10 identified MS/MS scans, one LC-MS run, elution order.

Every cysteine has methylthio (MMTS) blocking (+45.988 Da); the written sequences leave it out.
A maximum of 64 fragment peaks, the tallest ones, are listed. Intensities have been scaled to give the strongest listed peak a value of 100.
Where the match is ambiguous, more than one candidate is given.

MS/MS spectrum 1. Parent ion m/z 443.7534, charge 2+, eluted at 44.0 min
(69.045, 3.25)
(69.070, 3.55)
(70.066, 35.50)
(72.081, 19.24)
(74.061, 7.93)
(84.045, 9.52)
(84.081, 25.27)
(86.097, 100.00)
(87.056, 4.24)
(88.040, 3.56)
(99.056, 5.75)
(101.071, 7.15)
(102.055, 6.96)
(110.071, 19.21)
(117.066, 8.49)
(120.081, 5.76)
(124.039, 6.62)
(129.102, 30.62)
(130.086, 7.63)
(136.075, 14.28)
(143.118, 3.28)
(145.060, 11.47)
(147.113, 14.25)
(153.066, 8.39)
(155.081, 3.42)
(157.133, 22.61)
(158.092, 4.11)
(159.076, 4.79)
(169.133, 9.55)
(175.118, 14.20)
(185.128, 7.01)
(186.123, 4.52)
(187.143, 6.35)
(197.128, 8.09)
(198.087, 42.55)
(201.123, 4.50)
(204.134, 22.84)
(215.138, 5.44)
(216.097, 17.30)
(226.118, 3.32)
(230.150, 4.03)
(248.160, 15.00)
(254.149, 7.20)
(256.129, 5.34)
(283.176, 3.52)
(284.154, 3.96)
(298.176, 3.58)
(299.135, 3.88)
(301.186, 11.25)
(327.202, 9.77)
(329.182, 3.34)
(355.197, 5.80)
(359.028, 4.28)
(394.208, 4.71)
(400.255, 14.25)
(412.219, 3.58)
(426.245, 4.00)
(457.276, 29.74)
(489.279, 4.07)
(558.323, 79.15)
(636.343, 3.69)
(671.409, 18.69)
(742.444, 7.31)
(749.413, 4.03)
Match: GSAITGPVGK (99%)
Modified residues: none; Elemental formula: C38H67N11O13; Intensity explained: 77%; Taxon: Saccharomyces cerevisiae; Neutral mass: 885.492 Da; Residues the ladder does not order: G1-S2, P7-V8
Peaks accounted for: 70.07 [Imm-P], 72.08 [Imm-V], 74.06 [Imm-T], 84.08 [Imm-K-17], 86.10 [Imm-L/I], 117.07 [a2], 129.10 [y1-18], 130.09 [y1-17], 145.06 [b2], 147.11 [y1], 155.08 [int(GP)], 157.13 [int(AI-28)], 159.08 [int(SA)], 169.13 [int(PV-28)], 185.13 [int(AI)], 186.12 [y2-18], 187.14 [int(IT-28)], 197.13 [int(PV)], 198.09 [b3-18], 204.13 [y2], 215.14 [int(IT)], 216.10 [b3], 254.15 [int(GPV)], 256.13 [int(TGP)], 301.19 [a4], 327.20 [y7-18^2+], 329.18 [b4], 355.20 [int(TGPV)], 400.26 [y4], 412.22 [b5-18], 457.28 [y5], 558.32 [y6], 671.41 [y7], 742.44 [y8]

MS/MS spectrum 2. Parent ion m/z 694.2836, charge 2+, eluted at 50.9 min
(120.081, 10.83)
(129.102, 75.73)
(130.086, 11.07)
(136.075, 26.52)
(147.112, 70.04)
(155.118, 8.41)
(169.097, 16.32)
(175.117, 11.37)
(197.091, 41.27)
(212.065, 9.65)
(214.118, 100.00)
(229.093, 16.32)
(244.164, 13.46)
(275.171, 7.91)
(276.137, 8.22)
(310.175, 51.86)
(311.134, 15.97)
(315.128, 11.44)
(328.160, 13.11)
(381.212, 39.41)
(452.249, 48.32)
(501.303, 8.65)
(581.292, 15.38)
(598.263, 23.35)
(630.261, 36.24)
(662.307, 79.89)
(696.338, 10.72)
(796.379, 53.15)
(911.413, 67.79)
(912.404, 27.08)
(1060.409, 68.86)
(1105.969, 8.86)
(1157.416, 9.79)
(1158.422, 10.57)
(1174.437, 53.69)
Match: VNNCDTNEAAYK (99%)
Modified residues: only the fixed ones; Elemental formula: C55H86N16O22S2; Intensity explained: 74%; Taxon: Saccharomyces cerevisiae; Neutral mass: 1386.553 Da; Residues the ladder does not order: V1-N2, T6-N7
Peaks accounted for: 129.10 [y1-18], 130.09 [y1-17], 136.08 [Imm-Y], 147.11 [y1], 197.09 [b2-17], 214.12 [b2], 229.09 [int(NN)], 310.18 [y2], 311.13 [b3-17], 315.13 [int(NEA)], 328.16 [b3], 381.21 [y3], 452.25 [y4], 581.29 [y5], 796.38 [y7], 911.41 [y8], 1060.41 [y9], 1157.42 [y10-17], 1158.42 [y10-17 M+1], 1174.44 [y10]

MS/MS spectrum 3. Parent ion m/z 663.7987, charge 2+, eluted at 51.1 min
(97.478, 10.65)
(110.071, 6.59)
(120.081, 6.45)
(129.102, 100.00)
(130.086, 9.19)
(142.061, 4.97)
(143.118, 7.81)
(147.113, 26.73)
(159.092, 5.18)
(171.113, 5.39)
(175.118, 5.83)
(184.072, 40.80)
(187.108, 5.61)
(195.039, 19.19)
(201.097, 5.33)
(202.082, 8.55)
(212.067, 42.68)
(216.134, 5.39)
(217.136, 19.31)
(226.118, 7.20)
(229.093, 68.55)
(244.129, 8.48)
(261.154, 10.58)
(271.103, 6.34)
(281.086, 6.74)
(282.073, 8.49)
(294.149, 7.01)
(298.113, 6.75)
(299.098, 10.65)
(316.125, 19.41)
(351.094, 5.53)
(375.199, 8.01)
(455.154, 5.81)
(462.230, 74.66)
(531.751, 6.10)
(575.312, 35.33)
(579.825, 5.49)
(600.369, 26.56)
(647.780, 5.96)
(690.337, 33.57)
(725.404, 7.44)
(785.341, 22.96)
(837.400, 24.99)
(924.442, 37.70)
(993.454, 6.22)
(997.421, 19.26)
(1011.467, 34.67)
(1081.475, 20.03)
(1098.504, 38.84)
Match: NNSSSFDISNNK (99%)
Modified residues: none; Elemental formula: C53H83N17O23; Intensity explained: 74%; Taxon: Saccharomyces cerevisiae; Neutral mass: 1325.583 Da; Residues the ladder does not order: none
Peaks accounted for: 120.08 [Imm-F], 129.10 [y1-18], 130.09 [y1-17], 147.11 [y1], 184.07 [int(NS-18)], 201.10 [a2], 202.08 [int(NS)], 212.07 [b2-17], 229.09 [b2], 244.13 [y2-17], 261.15 [y2], 298.11 [b3-18], 299.10 [b3-17], 316.13 [b3], 375.20 [y3], 462.23 [y4], 575.31 [y5], 690.34 [y6], 837.40 [y7], 924.44 [y8], 993.45 [y9-18], 1011.47 [y9], 1081.48 [y10-17], 1098.50 [y10]

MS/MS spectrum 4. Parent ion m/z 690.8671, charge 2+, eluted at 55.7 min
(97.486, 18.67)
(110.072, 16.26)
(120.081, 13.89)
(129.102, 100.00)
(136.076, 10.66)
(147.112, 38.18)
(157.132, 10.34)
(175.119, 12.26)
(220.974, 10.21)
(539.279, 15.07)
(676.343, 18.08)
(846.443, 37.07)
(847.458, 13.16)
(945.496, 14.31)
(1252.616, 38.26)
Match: KGSYVGIHSTGFK (90%)
Modified residues: none; Elemental formula: C63H97N17O18; Intensity explained: 78%; Taxon: Saccharomyces cerevisiae; Neutral mass: 1379.720 Da; Residues the ladder does not order: G2-V5, G6-I7, S9-F12
Peaks accounted for: 110.07 [Imm-H], 120.08 [Imm-F], 129.10 [y1-18], 136.08 [Imm-Y], 147.11 [y1], 539.28 [y5], 676.34 [y6], 846.44 [y8], 1252.62 [y12]

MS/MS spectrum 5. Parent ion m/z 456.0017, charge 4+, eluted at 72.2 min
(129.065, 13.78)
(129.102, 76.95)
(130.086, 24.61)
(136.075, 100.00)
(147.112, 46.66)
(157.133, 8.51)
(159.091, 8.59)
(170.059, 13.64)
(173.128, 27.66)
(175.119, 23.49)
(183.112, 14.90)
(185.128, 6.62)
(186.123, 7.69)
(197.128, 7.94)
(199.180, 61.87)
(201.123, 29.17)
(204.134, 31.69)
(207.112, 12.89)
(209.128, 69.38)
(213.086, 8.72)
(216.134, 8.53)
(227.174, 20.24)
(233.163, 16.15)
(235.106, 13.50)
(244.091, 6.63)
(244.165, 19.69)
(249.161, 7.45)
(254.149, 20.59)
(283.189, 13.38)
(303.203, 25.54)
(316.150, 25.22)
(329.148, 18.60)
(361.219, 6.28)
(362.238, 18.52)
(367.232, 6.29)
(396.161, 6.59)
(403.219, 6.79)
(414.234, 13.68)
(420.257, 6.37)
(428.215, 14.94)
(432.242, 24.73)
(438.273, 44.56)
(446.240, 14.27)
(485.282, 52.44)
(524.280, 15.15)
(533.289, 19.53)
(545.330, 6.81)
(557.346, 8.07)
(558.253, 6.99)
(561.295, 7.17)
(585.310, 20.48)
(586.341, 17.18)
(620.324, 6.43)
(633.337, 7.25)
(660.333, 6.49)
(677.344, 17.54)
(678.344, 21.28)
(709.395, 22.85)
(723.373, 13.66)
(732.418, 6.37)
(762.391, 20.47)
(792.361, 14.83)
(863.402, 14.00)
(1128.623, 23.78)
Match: LLAGNSHPDLAEQISKK (90%)
Modified residues: none; Elemental formula: C79H133N23O26; Intensity explained: 23%; Taxon: Saccharomyces cerevisiae; Neutral mass: 1819.978 Da; Residues the ladder does not order: G4-H7, P8-A11, E12-I14, S15-K16
Peaks accounted for: 129.10 [y1-18], 130.09 [y1-17], 147.11 [y1], 199.18 [a2], 227.17 [b2], 362.24 [y3], 732.42 [y6], 762.39 [y14^2+], 1128.62 [y10]

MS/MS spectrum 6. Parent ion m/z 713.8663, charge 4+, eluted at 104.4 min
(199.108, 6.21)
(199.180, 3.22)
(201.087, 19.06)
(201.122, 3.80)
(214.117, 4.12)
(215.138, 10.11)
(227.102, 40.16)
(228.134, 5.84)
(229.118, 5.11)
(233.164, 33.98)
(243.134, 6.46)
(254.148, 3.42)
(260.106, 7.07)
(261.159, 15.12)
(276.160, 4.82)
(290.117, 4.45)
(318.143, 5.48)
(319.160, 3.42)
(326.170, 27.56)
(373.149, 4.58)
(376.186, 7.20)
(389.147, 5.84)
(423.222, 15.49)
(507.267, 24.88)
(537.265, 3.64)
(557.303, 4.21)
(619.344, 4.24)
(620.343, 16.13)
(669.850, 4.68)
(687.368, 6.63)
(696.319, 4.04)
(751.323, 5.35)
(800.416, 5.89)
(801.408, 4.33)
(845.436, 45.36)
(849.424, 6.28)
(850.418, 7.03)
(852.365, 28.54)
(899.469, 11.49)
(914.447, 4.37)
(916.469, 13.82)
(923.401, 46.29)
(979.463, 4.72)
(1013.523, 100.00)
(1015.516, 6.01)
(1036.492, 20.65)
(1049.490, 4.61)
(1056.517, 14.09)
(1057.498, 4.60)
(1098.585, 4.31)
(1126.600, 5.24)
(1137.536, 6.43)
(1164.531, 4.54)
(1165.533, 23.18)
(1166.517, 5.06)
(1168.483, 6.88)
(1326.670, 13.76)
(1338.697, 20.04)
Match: GMAELNVQESKVEVPEVPAPTKNEEK (90%)
Modified residues: none; Elemental formula: C122H202N32O44S; Intensity explained: 37%; Taxon: Saccharomyces cerevisiae; Neutral mass: 2851.436 Da; Residues the ladder does not order: G1-A3, L5-V14, P15-V17, P20-E24, E25-K26
Peaks accounted for: 260.11 [b3], 276.16 [y2], 326.17 [int(EVP)], 389.15 [b4], 423.22 [y7^2+], 507.27 [y9^2+], 669.85 [y12^2+], 845.44 [y7], 916.47 [y8], 1013.52 [y9], 1338.70 [y12]

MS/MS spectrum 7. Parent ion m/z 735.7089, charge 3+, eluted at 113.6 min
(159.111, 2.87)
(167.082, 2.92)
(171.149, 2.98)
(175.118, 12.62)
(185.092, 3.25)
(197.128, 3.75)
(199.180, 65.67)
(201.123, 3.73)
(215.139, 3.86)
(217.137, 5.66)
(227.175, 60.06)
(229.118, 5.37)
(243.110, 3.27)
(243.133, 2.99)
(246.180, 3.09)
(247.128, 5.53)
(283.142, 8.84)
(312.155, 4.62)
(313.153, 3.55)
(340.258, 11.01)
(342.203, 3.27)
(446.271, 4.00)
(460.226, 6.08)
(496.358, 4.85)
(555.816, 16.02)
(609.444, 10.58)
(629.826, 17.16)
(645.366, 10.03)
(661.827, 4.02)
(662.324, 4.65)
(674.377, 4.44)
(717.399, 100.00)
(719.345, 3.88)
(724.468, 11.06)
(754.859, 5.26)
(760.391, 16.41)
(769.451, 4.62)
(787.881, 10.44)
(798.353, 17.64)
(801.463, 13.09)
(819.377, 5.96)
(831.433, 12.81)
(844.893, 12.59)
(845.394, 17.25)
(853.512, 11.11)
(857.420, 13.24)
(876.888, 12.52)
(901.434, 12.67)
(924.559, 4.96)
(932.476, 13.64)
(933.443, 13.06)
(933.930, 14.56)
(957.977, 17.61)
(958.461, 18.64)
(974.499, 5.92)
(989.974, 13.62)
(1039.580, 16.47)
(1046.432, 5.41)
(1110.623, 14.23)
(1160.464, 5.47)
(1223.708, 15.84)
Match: IIILDEADSM(ox)TADAQSALRR (90%)
Modified residues: oxidation on M10; Elemental formula: C91H157N27O34S; Intensity explained: 41%; Taxon: Saccharomyces cerevisiae; Neutral mass: 2204.105 Da; Residues the ladder does not order: S9-D13, A14-R19
Peaks accounted for: 175.12 [y1], 199.18 [a2], 227.18 [b2], 340.26 [b3], 342.20 [int(ILD)], 629.83 [y12-64^2+], 661.83 [y12^2+], 662.32 [y12^2+ M+1], 719.35 [y13^2+], 754.86 [y14^2+], 801.46 [y7], 819.38 [y15^2+], 844.89 [y16-64^2+], 845.39 [y16-64^2+ M+1], 876.89 [y16^2+], 901.43 [y17-64^2+], 933.44 [y17^2+], 957.98 [y18-64^2+], 989.97 [y18^2+]

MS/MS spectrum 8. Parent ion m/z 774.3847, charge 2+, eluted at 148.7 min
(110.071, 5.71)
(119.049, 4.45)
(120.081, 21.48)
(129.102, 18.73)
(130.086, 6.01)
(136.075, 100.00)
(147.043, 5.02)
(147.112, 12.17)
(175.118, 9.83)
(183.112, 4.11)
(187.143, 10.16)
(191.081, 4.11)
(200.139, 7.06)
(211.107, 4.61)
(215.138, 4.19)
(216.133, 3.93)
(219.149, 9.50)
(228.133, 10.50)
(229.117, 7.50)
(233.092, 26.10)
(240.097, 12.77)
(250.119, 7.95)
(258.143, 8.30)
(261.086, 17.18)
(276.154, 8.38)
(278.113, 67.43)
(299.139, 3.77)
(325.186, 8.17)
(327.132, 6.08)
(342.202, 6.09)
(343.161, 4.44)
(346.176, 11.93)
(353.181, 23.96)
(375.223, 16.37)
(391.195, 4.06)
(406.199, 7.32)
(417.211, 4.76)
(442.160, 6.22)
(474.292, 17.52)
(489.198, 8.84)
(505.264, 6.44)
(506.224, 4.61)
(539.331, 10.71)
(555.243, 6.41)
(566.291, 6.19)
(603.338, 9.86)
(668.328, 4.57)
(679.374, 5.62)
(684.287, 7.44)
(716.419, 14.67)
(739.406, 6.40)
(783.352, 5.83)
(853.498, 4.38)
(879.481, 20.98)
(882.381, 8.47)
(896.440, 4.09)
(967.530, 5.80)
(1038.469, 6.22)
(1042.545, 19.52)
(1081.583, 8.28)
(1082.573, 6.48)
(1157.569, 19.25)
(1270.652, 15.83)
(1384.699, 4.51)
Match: YNLDYYLEVVEK (99%)
Modified residues: none; Elemental formula: C73H106N14O23; Intensity explained: 64%; Taxon: Saccharomyces cerevisiae; Neutral mass: 1546.755 Da; Residues the ladder does not order: none
Peaks accounted for: 129.10 [y1-18], 130.09 [y1-17], 136.08 [Imm-Y], 147.11 [y1], 200.14 [int(NL-28)], 228.13 [int(NL)], 229.12 [int(LD)], 250.12 [a2], 258.14 [y2-18], 261.09 [b2-17], 276.15 [y2], 278.11 [b2], 299.14 [int(YY-28)], 327.13 [int(YY)], 342.20 [int(LEV)], 343.16 [int(NLD)], 375.22 [y3], 391.20 [b3], 406.20 [int(YLE)], 442.16 [int(DYY)], 474.29 [y4], 489.20 [b4-17], 505.26 [int(YLEV)], 506.22 [b4], 555.24 [int(LDYY)], 603.34 [y5], 716.42 [y6], 879.48 [y7], 1042.55 [y8], 1157.57 [y9], 1270.65 [y10], 1384.70 [y11]

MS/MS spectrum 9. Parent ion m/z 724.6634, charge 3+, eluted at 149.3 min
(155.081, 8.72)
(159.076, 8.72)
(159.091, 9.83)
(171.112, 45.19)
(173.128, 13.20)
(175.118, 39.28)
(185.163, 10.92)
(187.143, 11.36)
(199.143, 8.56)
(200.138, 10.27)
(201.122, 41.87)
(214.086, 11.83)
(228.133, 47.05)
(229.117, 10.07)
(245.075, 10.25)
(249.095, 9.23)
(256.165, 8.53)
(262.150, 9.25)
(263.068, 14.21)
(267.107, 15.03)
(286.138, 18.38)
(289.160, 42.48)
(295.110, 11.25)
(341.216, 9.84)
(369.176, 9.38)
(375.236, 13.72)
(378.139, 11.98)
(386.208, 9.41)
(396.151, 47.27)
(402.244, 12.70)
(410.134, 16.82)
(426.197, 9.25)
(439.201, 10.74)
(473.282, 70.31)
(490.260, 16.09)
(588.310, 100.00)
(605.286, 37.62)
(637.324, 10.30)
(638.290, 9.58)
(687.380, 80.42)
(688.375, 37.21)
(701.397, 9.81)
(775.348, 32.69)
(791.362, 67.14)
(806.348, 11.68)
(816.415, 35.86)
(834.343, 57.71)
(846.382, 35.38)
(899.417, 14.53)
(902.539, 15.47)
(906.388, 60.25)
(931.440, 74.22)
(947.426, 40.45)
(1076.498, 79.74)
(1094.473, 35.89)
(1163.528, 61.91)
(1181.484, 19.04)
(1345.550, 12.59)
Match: AVGIDLGTTYSCVAHFSNDR (90%)
Modified residues: only the fixed ones; Elemental formula: C92H142N26O31S2; Intensity explained: 16%; Neutral mass: 2170.968 Da; Residues the ladder does not order: A1-V2, D5-Y10, S11-V13, F16-D19
Peaks accounted for: 171.11 [b2], 175.12 [y1], 200.14 [a3], 228.13 [b3], 341.22 [b4], 638.29 [y5], 775.35 [y6], 846.38 [y7], 1181.48 [y10]

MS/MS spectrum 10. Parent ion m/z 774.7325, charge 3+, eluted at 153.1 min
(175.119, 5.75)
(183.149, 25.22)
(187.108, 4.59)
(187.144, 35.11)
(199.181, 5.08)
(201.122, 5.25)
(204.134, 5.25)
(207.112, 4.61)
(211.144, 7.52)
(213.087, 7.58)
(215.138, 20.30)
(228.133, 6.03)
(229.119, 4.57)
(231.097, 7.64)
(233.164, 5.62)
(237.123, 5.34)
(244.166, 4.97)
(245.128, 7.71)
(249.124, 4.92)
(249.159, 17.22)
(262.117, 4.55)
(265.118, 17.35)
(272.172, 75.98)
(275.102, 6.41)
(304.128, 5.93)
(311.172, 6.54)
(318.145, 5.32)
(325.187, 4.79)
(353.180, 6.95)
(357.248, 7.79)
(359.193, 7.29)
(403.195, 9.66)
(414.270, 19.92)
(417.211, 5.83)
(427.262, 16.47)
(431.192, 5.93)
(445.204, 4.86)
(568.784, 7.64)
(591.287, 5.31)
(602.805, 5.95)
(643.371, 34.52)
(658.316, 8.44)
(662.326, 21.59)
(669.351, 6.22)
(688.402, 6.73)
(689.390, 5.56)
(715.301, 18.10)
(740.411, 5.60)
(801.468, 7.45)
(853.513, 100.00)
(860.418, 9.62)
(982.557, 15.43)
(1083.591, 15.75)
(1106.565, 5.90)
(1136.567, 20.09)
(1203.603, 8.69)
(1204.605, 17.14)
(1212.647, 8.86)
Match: EYGVNITFSVETEPLGTAGPLK (90%)
Modified residues: none; Elemental formula: C105H164N24O35; Intensity explained: 35%; Taxon: Saccharomyces cerevisiae; Neutral mass: 2321.176 Da; Residues the ladder does not order: E1-V10, P14-L15, G16-A18, P20-K22
Peaks accounted for: 265.12 [a2], 275.10 [b2-18], 357.25 [y3], 414.27 [y4], 427.26 [y9^2+], 431.19 [b4-18], 643.37 [y7], 658.32 [b6-18], 853.51 [y9], 982.56 [y10], 1083.59 [y11], 1212.65 [y12]

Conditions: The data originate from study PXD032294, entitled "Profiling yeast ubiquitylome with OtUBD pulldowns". Sample: Saccharomyces cerevisiae. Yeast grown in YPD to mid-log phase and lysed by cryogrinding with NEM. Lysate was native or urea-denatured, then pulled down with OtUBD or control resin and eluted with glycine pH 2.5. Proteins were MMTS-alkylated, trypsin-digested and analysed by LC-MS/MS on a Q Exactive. Sample details: material: whole cell lysate, affinity pulldown eluate; medium: YPD; time: mid-exponential phase. Cleaved with trypsin. Data were collected on Q Exactive.